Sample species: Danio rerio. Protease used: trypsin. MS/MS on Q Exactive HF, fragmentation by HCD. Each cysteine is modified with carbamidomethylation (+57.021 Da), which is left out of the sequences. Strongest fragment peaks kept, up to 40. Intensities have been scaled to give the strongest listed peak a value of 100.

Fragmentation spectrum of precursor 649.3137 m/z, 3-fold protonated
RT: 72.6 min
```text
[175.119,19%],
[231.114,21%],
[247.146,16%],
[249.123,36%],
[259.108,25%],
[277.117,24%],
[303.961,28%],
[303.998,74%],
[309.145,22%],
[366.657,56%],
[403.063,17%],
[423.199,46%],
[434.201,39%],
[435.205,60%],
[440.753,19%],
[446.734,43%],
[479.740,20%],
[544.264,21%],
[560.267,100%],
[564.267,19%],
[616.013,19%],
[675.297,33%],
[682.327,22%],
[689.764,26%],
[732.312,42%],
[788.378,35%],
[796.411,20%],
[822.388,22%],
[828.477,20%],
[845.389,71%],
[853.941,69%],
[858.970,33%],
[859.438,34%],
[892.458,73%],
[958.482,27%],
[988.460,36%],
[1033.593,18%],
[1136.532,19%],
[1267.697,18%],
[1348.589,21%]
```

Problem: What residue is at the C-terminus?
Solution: Lysine, i.e. K.

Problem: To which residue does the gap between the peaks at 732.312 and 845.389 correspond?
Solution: The step is 113.077; leucine or isoleucine (L/I) has residue mass 113.084 and matches it.

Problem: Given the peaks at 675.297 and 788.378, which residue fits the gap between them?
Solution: The distance between the peaks is 113.081, which fits the residue mass of leucine or isoleucine (L/I), 113.084.

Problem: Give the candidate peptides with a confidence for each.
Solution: HHNEVDLLEAIDPNDSK
Posterior probability: 99%

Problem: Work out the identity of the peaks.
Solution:
b5++ 309.145
b6++ 366.657
b7++ 423.199
b8++ 479.740
b9++ 544.264
y5 560.267
y6 675.297
b6 732.312
y7 788.378
b7 845.389
b8 958.482
y9 988.460

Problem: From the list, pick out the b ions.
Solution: b5, b6, b7, b8 and b9.

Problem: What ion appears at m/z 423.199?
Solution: mz=423.199; ion=b7++; description=the first 7 residues (HHNEVDL), charge 2+

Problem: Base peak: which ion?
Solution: m/z 560.267 is identified as y5, representing the last 5 residues (PNDSK), charge 1+.

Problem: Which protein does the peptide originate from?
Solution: Prostaglandin E synthase 3 (ptges3a, Q7SZQ8), residues 49 to 65.